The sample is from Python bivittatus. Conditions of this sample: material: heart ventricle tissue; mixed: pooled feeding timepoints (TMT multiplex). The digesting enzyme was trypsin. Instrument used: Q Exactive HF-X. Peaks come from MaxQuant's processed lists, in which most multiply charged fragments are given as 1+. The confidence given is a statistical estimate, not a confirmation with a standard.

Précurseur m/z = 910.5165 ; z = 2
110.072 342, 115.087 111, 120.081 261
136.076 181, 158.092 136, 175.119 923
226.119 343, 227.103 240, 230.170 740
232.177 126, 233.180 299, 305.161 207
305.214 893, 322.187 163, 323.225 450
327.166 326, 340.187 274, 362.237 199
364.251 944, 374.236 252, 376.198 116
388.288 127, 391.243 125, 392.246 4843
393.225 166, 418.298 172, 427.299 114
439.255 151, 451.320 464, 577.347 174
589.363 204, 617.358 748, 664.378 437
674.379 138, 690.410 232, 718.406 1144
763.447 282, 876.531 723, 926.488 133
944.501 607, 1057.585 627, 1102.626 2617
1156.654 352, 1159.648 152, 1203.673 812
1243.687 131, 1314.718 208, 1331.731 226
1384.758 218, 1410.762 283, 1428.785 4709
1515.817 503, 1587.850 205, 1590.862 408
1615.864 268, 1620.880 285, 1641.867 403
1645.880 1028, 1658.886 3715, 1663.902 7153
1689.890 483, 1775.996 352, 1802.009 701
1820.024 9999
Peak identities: {"175.119": "y(1)+ +R", "322.187": "y(2)+ +F", "393.225": "y(3)+ +A", "577.347": "y(5)+ +AL", "664.378": "y(6)+ +S", "763.447": "y(7)+ +V", "876.531": "y(8)+ +L", "1102.626": "y(10)+ +PE", "1203.673": "y(11)+ +T", "1331.731": "y(12)+ +Q", "1428.785": "y(13)+ +P", "392.246": "b(1)+ +[TMTpro]-S", "617.358": "b(3)+ +PQ", "718.406": "b(4)+ +T", "944.501": "b(6)+ +PE", "1057.585": "b(7)+ +L", "1156.654": "b(8)+ +V", "1243.687": "b(9)+ +S", "1314.718": "b(10)+ +A", "158.092": "y(1)-NH3+", "305.161": "y(2)-NH3+", "376.198": "y(3)-NH3+", "926.488": "b(6)-H2O+", "364.251": "a(1)+", "589.363": "a(3)+", "690.410": "a(4)+", "1820.024": "parent+", "226.119": "int(PQ)", "227.103": "int(PE)", "327.166": "int(PQT)", "340.187": "int(PEL)", "439.255": "int(PELV)", "120.081": "imm F", "305.214": "whole tag"}
Assignment: [TMTpro]-SPQTPELVSALAFR
Chance of being right: 0.99
Modifications: a TMTpro tag on the N-terminus | Mass error: +1.1 ppm | Source protein: Constitutive coactivator of PPAR-gamma-like protein 2 isoform X1 (FAM120C, A0A9F2KU11)